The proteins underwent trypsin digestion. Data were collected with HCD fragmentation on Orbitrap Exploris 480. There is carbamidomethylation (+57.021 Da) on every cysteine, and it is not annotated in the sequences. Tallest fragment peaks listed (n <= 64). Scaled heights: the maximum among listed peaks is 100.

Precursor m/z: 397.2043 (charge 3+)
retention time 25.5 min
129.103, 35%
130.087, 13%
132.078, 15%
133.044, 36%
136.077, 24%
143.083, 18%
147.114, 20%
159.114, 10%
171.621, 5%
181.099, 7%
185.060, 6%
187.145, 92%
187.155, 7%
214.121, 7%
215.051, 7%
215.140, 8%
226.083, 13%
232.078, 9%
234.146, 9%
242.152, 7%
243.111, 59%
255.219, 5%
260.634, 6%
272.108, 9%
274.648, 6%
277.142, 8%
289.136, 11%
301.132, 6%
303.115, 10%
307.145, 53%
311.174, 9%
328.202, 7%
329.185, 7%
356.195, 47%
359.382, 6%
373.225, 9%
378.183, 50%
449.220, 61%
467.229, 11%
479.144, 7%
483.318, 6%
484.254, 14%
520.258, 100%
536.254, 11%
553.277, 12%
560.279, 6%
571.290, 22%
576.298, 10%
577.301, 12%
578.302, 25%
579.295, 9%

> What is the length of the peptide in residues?
Peptide length = 11 residues.

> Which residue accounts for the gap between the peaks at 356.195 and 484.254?
Observed 128.059, residue mass 128.059, matched to glutamine (Q).

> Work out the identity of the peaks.
147.114 -> y1 | 307.145 -> y2 | 378.183 -> y3 | 449.220 -> y4 | 520.258 -> y5 | 260.634 -> y5^2+ | 243.111 -> b2 | 356.195 -> b3 | 484.254 -> b4 | 571.290 -> b5 | 129.103 -> y1-H2O | 130.087 -> y1-NH3 | 289.136 -> y2-H2O | 226.083 -> b2-NH3 | 467.229 -> b4-NH3 | 553.277 -> b5-H2O | 328.202 -> a3 | 143.083 -> int(AA) | 214.121 -> int(AAA) | 232.078 -> int(AC) | 242.152 -> int(QL) | 303.115 -> int(AAC) | 311.174 -> int(LQS-H2O) | 329.185 -> int(LQS) | 133.044 -> imm. C(cam)

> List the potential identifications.
NQLQSVAAACK
Reliability: almost certain

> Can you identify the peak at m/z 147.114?
The peak at m/z 147.114 is assigned to y1, which represents the last residue (K), charge 1+.

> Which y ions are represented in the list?
y1, y2, y3, y4 and y5.

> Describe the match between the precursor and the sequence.
Taking 397.2046 as the calculated m/z, the error equals -0.9 ppm.